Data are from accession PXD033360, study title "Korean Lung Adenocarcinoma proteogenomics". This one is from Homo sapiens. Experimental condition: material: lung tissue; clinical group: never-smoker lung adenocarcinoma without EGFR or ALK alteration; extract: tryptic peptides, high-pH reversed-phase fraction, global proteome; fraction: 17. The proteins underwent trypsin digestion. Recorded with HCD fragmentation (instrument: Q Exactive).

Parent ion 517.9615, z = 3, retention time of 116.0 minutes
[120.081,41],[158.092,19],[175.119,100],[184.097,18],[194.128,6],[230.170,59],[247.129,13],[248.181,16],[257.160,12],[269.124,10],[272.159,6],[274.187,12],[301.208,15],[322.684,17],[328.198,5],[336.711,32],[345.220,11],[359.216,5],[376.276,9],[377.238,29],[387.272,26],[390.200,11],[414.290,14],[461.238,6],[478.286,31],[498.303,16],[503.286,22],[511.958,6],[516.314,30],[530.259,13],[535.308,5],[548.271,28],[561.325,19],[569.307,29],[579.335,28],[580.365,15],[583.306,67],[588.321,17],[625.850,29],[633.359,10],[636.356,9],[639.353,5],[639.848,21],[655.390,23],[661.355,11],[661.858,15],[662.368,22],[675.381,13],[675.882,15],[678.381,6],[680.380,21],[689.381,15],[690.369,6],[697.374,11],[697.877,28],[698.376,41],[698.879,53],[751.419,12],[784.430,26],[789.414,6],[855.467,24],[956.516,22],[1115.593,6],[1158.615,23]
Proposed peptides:
1. (+229.16)-FTTTAEREIVR, probability 99%
PTMs: a TMT 6/10/11-plex tag on the N-terminus
Explained intensity: 59%
Bonds covered: 10 of 10
Cleavage: one end was not made by the enzyme
Order not fixed by the main ion series: none
Assigned peaks: {"y(1)": 175.119, "y(2)": 274.187, "y(3)": 387.272, "y(4)": 516.314, "y(5)++": 336.711, "y(10)++": 588.321, "b(1)": 377.238, "b(2)": 478.286, "b(3)": 579.335, "b(4)": 680.380, "b(5)": 751.419, "b(8)++": 583.306, "b(9)++": 639.848, "b(10)++": 689.381, "y(1)-NH3": 158.092, "y(2)-NH3": 257.160, "y(4)-H2O": 498.303, "y(5)-NH3": 655.390, "y(5)-NH3++": 328.198, "y(6)-NH3": 784.430, "y(7)-NH3": 855.467, "y(8)-NH3": 956.516, "y(10)-NH3": 1158.615, "b(3)-H2O": 561.325, "b(4)-H2O": 662.368, "parent-H2O+++": 511.958, "imm(F)": 120.081, "intact tag": 230.170}